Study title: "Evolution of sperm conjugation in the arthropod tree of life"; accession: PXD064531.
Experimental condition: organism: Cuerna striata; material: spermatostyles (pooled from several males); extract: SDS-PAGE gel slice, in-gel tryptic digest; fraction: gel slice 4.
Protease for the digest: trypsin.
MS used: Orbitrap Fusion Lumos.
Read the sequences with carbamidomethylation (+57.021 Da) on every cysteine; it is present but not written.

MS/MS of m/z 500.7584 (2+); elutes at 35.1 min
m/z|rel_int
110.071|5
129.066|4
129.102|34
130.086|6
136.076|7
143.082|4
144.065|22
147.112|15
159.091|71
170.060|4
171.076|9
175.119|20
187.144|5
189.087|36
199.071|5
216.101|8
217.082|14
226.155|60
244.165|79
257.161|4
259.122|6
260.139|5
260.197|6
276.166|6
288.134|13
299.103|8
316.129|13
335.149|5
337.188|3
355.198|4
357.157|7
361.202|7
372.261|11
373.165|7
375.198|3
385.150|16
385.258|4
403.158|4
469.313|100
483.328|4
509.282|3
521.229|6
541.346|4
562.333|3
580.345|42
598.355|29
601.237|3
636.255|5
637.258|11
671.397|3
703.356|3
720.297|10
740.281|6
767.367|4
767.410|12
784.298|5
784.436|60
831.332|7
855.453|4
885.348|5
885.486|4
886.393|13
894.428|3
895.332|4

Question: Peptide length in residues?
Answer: It contains 8 residues.

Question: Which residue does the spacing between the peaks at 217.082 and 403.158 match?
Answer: Difference 186.076, in line with tryptophan (W) (residue mass 186.079).

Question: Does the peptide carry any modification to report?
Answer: None.

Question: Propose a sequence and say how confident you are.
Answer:
1) DTWEPKPK [very strong, 99%]

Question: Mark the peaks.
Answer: y1-H2O = 129.102; y1-NH3 = 130.086; y1 = 147.112; immonium W = 159.091; a2 = 189.087; b2-H2O = 199.071; b2 = 217.082; y2-H2O = 226.155; y2 = 244.165; int TW-CO = 260.139; int TW = 288.134; int WE = 316.129; int EPK-H2O = 337.188; int EPK = 355.198; y3 = 372.261; b3-H2O = 385.150; b3 = 403.158; y4 = 469.313; y5-H2O = 580.345; y5 = 598.355; y6-NH3 = 767.410; y6 = 784.436; y7 = 885.486

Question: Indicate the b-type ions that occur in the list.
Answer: b2 and b3.

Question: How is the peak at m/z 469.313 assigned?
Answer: m/z 469.313 corresponds to y4, i.e. the last 4 residues (PKPK), charge 1+.

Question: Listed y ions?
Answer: y1, y2, y3, y4, y5, y6 and y7.